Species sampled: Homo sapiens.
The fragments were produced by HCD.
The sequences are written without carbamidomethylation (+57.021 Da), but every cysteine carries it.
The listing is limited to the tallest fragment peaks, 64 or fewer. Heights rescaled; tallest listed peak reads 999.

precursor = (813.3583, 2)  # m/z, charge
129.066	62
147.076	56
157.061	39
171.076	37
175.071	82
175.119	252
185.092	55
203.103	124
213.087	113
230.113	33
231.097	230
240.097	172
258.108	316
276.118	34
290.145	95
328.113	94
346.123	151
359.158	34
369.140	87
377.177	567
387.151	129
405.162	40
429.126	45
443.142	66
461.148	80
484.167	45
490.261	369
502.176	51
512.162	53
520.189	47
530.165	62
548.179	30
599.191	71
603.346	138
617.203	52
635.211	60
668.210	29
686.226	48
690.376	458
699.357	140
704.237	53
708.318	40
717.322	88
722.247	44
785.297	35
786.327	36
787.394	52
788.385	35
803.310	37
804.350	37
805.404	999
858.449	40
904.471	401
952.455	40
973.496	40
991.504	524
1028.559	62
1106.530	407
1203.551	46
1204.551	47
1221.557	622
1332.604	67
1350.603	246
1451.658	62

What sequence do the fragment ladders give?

The neutral mass of the precursor (m/z 813.3583, 2+) is 1624.702 Da.

y ladder as read from the C-terminus, with water plus a proton (19.018) as the base:
y1 175.119: +156.101 = R
y2 290.145: +115.026 = D
y3 377.177: +87.032 = S
y4 490.261: +113.084 = L/I
y5 603.346: +113.085 = L/I
y6 690.376: +87.030 = S
y7 805.404: +115.028 = D
y8 904.471: +99.067 = V
y9 991.504: +87.033 = S
y10 1106.530: +115.026 = D
y11 1221.557: +115.027 = D
y12 1350.603: +129.046 = E
y13 1451.658: +101.055 = T
Delta (MH+ - last y): 174.05 = maybe S + S

b ions: N-terminus first, starting mass one proton (1.007):
b2 175.071: +174.064 = maybe S + S
b3 276.118: +101.047 = T
b4 405.162: +129.044 = E
b5 520.189: +115.027 = D
b6 635.211: +115.022 = D
b7 722.247: +87.036 = S

The steps fix [174.064 Da]TEDDSVDSLLSDR, where a mass stands for residues that they leave open. L is written for L/I.

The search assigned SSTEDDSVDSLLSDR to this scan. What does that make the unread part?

174.064 = SS (calculated 174.064)
Total: 1624.706 Da calculated, 1624.702 Da from the precursor.

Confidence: confident
Fragment assignments:
- 147.076: a2
- 157.061: b2-H2O
- 175.071: b2
- 175.119: y1
- 203.103: int TE-CO
- 213.087: int TE-H2O
- 231.097: int TE
- 258.108: b3-H2O
- 276.118: b3
- 290.145: y2
- 328.113: int TED-H2O
- 346.123: int TED
- 377.177: y3
- 387.151: b4-H2O
- 405.162: b4
- 461.148: int TEDD
- 490.261: y4
- 502.176: b5-H2O
- 520.189: b5
- 603.346: y5
- 617.203: b6-H2O
- 635.211: b6
- 690.376: y6
- 704.237: b7-H2O
- 717.322: y13-H2O²⁺
- 722.247: b7
- 787.394: y7-H2O
- 788.385: y7-NH3
- 803.310: b8-H2O
- 804.350: parent-H2O²⁺
- 805.404: y7
- 904.471: y8
- 973.496: y9-H2O
- 991.504: y9
- 1106.530: y10
- 1203.551: y11-H2O
- 1204.551: y11-H2O M+1
- 1221.557: y11
- 1350.603: y12
- 1451.658: y13